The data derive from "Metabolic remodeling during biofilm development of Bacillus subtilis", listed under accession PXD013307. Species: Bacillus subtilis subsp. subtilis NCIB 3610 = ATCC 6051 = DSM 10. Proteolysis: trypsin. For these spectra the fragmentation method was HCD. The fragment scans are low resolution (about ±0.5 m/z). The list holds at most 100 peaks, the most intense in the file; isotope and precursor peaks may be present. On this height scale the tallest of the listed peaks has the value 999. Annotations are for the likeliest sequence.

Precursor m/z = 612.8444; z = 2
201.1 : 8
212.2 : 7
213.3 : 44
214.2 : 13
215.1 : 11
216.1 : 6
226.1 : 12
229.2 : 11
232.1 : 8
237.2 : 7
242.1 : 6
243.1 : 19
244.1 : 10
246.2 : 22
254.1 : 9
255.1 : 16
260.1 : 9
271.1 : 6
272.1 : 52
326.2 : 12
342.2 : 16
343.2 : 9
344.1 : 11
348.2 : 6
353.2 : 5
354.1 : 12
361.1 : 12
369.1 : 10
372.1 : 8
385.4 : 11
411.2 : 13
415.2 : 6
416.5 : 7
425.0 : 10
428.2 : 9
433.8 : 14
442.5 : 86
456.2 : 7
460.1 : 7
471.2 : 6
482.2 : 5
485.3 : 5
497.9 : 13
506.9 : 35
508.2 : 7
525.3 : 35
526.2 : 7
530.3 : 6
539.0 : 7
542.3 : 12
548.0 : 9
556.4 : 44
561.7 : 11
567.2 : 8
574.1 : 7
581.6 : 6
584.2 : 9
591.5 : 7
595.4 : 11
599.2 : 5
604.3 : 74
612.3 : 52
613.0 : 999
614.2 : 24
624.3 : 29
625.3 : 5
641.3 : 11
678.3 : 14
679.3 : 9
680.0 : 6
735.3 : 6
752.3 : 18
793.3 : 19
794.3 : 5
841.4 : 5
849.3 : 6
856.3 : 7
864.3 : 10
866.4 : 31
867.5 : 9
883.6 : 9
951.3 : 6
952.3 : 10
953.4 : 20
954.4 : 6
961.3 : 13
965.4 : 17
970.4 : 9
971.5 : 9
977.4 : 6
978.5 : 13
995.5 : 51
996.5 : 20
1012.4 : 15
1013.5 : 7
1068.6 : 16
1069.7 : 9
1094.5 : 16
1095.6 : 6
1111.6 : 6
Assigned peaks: y2 +PR (272.1), y4 +NR (542.3), y5 +V (641.3), y6 2+ +Q (385.4), y7 +N (883.6), y7 2+ (442.5), y8 +E (1012.4), y8 2+ (506.9), y9 +V (1111.6), y9 2+ (556.4), b2 +IV (213.3), b3 +E (342.2), b4 +N (456.2), b5 +Q (584.2), b8 +VNR (953.4), y2-H2O (254.1), y2-NH3 (255.1), y3-NH3 (411.2), y9-NH3 (1094.5), b5-NH3 (567.2), b8 isotope (954.4), y8 isotope (1013.5), y9-NH3 isotope (1095.6)
Interpretation: IVENQVNRPR (0.99)
Chemical formula: C51H89N19O16
Mass error: +0.6 ppm
Bonds covered: 7 of 9
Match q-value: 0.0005
Precursor neutral mass: 1223.674 Da